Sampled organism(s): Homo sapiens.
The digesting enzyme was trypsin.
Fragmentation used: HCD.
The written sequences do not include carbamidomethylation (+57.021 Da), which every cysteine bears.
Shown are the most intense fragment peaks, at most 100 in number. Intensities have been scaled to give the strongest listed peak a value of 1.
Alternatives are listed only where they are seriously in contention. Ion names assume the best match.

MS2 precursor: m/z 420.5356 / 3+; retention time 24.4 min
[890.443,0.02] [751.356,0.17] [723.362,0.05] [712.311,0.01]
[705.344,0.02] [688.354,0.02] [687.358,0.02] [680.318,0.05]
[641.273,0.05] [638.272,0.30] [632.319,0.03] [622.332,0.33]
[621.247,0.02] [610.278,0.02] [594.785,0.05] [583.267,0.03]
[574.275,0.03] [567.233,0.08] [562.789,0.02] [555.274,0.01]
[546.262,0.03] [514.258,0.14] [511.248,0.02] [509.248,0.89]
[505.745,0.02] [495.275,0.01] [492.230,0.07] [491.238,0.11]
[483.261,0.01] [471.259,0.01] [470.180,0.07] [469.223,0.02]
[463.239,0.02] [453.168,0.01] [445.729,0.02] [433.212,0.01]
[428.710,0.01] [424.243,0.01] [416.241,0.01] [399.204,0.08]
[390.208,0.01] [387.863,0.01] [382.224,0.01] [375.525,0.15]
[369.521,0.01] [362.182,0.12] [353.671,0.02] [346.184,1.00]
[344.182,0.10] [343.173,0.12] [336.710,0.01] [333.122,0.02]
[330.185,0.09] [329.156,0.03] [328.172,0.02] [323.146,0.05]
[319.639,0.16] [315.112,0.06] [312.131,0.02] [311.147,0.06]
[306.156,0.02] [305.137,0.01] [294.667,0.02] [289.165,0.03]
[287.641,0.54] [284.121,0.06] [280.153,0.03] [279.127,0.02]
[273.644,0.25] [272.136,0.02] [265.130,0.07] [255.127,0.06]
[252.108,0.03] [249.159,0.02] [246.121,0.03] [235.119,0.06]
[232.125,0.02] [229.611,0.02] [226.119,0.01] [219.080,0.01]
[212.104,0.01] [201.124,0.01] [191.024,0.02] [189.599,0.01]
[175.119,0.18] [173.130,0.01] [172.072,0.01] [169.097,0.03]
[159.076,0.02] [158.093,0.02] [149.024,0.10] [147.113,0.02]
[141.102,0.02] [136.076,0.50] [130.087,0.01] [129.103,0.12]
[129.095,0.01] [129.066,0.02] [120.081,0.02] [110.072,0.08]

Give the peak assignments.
[(110.072, "H immonium"), (136.076, "Y immonium"), (141.102, "a2"), (158.093, "y1-NH3"), (169.097, "b2"), (172.072, "int GN"), (175.119, "y1"), (219.080, "int AM[Oxidation]"), (235.119, "int PH"), (246.121, "b5 2+"), (252.108, "int HN"), (255.127, "y4 2+"), (272.136, "y2-NH3"), (289.165, "y2"), (306.156, "b3"), (319.639, "b6 2+"), (323.146, "int HNA"), (328.172, "y3-H2O"), (329.156, "y3-NH3"), (333.122, "int NAM[Oxidation]"), (346.184, "y3"), (399.204, "p-CH4SO 3+"), (463.239, "a5"), (470.180, "int HNAM[Oxidation]"), (491.238, "b5"), (509.248, "y4"), (514.258, "y9-CH4SO 2+"), (546.262, "y9 2+"), (567.233, "int PHNAM[Oxidation]"), (574.275, "b6-CH4SO"), (594.785, "y10 2+"), (610.278, "a6"), (621.247, "b6-NH3"), (622.332, "y5"), (638.272, "b6"), (680.318, "int PHNAM[Oxidation]L"), (687.358, "b7-CH4SO"), (723.362, "a7"), (751.356, "b7")]

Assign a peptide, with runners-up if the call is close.
APHNAM[Oxidation]LYGNR
Conf.: almost certain, 99%